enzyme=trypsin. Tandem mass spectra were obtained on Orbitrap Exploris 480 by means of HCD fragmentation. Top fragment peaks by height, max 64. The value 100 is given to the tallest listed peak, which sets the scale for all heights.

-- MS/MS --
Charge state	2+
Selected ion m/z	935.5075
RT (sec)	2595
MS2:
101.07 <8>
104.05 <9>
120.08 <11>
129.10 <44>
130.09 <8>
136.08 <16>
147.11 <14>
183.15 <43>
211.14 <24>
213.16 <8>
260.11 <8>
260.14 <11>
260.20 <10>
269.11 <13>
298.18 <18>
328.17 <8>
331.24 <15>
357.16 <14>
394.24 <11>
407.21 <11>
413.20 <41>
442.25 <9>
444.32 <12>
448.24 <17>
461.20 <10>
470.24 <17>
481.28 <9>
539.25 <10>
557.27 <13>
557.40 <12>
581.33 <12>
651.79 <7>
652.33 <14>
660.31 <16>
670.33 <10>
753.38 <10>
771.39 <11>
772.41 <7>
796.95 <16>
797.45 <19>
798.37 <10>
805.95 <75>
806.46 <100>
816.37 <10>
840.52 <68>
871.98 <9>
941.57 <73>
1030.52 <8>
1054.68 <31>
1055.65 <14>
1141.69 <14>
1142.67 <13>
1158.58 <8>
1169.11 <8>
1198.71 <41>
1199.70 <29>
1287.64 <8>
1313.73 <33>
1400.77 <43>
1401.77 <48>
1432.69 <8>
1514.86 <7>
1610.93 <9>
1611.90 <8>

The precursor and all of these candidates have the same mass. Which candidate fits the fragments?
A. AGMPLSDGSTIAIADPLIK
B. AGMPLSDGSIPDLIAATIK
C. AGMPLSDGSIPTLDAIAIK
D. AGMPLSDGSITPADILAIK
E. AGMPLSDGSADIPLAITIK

Answer: D

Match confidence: very high
Marked peaks:
y1	147.11
y2	260.20
y3	331.24
y4	444.32
y5	557.40
y8	840.52
y9	941.57
y11	1141.69
y12	1198.71
y13	1313.73
y14	1400.77
y16	1610.93
y16^2+	805.95
b3	260.11
b4	357.16
b5	470.24
b6	557.27
b9	816.37
y1-H2O	129.10
y1-NH3	130.09
y16-H2O^2+	796.95
y16-NH3^2+	797.45
b6-H2O	539.25
a2	101.07
a5	442.25
int PL-CO	183.15
int PL	211.14
int PLS	298.18
int PLSD	413.20
imm. M	104.05
y16^2+ iso1	806.46
y14 iso1	1401.77